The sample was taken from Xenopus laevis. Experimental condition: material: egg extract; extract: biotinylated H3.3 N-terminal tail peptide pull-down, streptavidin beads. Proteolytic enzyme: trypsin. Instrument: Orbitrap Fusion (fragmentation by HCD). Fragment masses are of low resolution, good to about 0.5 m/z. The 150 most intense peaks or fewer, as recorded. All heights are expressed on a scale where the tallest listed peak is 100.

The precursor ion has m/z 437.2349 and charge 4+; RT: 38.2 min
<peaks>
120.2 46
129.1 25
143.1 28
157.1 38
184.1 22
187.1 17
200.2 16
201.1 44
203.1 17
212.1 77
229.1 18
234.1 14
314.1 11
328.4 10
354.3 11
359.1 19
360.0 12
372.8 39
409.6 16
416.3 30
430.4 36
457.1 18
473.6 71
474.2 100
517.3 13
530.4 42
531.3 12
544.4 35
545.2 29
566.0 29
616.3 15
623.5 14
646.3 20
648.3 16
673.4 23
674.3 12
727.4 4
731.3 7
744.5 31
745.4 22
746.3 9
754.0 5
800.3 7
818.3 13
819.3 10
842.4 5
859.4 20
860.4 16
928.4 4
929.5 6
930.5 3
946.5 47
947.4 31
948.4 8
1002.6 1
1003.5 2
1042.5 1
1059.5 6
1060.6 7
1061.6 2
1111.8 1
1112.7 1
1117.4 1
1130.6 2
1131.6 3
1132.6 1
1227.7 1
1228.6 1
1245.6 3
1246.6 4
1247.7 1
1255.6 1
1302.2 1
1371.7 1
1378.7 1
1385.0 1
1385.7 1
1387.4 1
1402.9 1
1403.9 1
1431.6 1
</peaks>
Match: AAPNFDALSDAEKLRK (99%)
Modified residues: none
Chemical formula: C76H124N22O25
Calculated mass: 1744.9108 Da
Precursor error: -0.2 ppm
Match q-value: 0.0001
Precursor neutral mass: 1744.910 Da
Peaks accounted for:
m/z 416.3: y3
m/z 544.4: y4
m/z 673.4: y5
m/z 744.5: y6
m/z 372.8: y6^2
m/z 859.4: y7
m/z 430.4: y7^2
m/z 946.5: y8
m/z 474.2: y8^2
m/z 1059.5: y9
m/z 530.4: y9^2
m/z 1130.6: y10
m/z 566.0: y10^2
m/z 1245.6: y11
m/z 623.5: y11^2
m/z 754.0: y13^2
m/z 143.1: b2
m/z 616.3: b6
m/z 129.1: y1-H2O
m/z 727.4: y6-NH3
m/z 842.4: y7-NH3
m/z 928.4: y8-H2O
m/z 929.5: y8-NH3
m/z 212.1: a3
m/z 354.3: b4 or y9^3
m/z 120.2: imm F
m/z 674.3: y5+i
m/z 930.5: y8-NH3+i
m/z 947.4: y8+i